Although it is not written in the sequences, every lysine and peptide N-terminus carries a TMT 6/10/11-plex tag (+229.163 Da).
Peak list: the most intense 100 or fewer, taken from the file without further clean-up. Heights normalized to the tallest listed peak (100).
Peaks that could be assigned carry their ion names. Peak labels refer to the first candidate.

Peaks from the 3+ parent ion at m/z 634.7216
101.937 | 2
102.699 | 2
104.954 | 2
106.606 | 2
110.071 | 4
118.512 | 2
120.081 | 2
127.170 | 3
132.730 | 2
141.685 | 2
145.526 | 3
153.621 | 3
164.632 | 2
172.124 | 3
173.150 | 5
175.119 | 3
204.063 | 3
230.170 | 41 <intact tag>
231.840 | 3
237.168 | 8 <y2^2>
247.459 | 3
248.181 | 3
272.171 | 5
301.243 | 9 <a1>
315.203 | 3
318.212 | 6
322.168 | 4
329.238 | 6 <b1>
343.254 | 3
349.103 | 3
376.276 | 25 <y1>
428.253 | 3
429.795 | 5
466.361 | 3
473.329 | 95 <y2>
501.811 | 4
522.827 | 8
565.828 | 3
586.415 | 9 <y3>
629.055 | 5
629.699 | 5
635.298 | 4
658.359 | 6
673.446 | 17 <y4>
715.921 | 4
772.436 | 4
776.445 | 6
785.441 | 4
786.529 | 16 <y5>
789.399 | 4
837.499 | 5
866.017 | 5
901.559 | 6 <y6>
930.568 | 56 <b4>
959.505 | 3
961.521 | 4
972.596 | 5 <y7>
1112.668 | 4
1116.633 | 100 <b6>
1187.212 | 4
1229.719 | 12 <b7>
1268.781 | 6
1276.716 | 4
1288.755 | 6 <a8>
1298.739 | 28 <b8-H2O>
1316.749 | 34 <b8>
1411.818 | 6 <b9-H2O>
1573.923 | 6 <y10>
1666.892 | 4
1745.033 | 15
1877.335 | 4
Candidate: VKEDADLSLPK
ID confidence: 0.99
Next best: -
Mods: only the fixed ones
Elemental formula: C77[13C]12H151N16[15N]3O25
Calculated monoisotopic mass: 1901.1442 Da
Mass error: -0.7 ppm
Cleavages seen: 8 of 10
Source protein: AHNAK nucleoprotein (AHNAK, A0A8C0MJ24)
Species: Canis lupus
Measured neutral mass: 1901.143 Da
Order not shown by the fragments: K2-D4

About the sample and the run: This one is from Canis lupus familiaris. Sample details: strain: MDCK-II. Enzyme: trypsin. The experiment used Orbitrap Fusion Lumos as its mass spectrometer.